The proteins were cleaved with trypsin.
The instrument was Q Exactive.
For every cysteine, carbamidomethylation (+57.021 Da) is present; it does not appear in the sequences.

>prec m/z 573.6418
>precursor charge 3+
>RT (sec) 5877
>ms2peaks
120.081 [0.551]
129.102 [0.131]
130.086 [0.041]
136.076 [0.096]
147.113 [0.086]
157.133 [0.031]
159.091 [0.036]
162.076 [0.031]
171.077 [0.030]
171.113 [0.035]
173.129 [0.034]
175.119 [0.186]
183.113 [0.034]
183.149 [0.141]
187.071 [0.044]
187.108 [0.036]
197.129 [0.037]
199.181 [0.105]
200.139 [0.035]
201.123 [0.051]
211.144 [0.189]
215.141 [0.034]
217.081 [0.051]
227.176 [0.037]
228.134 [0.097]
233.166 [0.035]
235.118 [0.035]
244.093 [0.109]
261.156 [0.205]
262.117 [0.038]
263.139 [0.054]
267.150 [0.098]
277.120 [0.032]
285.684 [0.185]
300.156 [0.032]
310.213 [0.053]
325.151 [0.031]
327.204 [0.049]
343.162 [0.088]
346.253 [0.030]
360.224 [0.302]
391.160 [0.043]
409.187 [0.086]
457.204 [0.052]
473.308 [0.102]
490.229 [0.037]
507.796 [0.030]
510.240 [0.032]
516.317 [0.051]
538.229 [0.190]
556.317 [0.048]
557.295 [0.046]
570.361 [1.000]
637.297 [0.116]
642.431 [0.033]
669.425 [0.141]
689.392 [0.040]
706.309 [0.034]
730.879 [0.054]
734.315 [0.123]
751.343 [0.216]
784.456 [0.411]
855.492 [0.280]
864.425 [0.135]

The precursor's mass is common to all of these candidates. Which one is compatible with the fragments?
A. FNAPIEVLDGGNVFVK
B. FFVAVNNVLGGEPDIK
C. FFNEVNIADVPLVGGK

Select C (FFNEVNIADVPLVGGK).

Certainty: near certain
Annotation:
570.361	y6
120.081	F immonium
784.456	y8
360.224	y4
855.492	y9
751.343	b6
261.156	y3
538.229	b4
211.144	PL internal
285.684	y6(2+)
669.425	y7
183.149	PL-CO internal
864.425	b7
129.102	y1-H2O
734.315	b6-NH3
637.297	b5
244.093	NE internal
473.308	y5
267.150	a2
228.134	NI internal
343.162	NEV internal
409.187	b3
147.113	y1
310.213	VPL internal
457.204	NEVN internal
327.204	VNI internal
187.071	AD internal
391.160	FNE internal
130.086	y1-NH3
262.117	FN internal
197.129	VP internal
490.229	FNEV internal
187.108	y2-NH3
200.139	NI-CO internal
300.156	IAD internal
325.151	NEV-H2O internal